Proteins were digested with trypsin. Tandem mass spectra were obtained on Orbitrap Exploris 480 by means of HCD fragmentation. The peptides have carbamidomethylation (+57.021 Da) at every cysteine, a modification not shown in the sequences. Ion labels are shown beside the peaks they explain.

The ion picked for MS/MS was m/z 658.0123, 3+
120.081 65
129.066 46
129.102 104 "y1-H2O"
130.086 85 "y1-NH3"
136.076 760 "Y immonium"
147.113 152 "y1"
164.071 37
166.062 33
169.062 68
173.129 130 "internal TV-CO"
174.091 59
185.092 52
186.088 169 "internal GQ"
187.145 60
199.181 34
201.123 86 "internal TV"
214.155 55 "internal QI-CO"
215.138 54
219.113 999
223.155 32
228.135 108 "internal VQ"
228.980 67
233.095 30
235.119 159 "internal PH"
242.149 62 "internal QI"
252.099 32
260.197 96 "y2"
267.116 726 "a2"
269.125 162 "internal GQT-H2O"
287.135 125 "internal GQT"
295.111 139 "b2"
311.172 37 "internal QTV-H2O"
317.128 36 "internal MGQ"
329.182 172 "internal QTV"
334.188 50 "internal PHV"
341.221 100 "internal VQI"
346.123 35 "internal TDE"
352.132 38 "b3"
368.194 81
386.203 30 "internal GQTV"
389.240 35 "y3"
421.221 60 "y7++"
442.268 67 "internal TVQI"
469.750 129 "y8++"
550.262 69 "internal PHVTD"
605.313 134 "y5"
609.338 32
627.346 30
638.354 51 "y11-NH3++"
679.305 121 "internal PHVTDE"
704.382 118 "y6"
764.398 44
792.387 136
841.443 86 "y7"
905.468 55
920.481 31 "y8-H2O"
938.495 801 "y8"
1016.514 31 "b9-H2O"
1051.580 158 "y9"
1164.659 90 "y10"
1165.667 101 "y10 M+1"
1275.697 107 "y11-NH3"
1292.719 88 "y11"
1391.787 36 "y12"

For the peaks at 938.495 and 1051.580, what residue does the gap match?
Here the gap is 113.085, a match for leucine or isoleucine (L/I) with its residue mass of 113.084.

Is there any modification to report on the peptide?
Nope.

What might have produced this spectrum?
YMGQTVQIIPHVTDEIK, almost certain, 99%

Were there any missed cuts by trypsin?
Missed sites: 0.

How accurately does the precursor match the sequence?
The calculated value is m/z 658.0118, and the resulting error is +0.8 ppm.